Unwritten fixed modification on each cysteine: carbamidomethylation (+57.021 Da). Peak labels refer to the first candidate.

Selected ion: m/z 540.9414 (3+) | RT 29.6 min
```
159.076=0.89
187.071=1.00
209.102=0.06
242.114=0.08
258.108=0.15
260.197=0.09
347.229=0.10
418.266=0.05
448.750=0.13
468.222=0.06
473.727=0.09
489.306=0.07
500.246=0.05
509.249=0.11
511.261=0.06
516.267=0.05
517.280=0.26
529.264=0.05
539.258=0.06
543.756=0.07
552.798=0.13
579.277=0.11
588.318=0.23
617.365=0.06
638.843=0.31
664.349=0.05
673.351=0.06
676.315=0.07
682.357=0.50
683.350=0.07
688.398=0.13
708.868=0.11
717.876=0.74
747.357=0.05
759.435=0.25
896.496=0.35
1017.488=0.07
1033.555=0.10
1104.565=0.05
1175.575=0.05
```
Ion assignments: 260.197 is y(2) +IK, 347.229 is y(3) +S, 418.266 is y(4) +A, 489.306 is y(5) +A, 617.365 is y(6) +Q, 688.398 is y(7) +A, 759.435 is y(8) +A, 896.496 is y(9) +H, 448.750 is y(9)++, 1033.555 is y(10) +H, 517.280 is y(10)++, 552.798 is y(11)++ +A, 588.318 is y(12)++ +A, 638.843 is y(13)++ +T, 682.357 is y(14)++ +S, 717.876 is y(15)++ +A, 187.071 is b(2) +GE, 258.108 is b(3) +A, 673.351 is y(14)-H2O++, 708.868 is y(15)-H2O++, 159.076 is a(2), 209.102 is AH internal
ID: GEASTAAHHAAQAASIK (secure)
Elemental formula: C67H109N23O24
Monoisotopic mass: 1619.8016 Da
Precursor mass error: +0.5 ppm
Intensity explained: 83%
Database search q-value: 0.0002
Protein match: LEA5 (RvY_18026-1, A0A1D1W653)

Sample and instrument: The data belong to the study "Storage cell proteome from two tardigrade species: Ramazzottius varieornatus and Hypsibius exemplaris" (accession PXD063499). Species listed for the study: Ramazzottius varieornatus and Hypsibius exemplaris. Digested with trypsin. Acquired on Orbitrap Exploris 480 with HCD.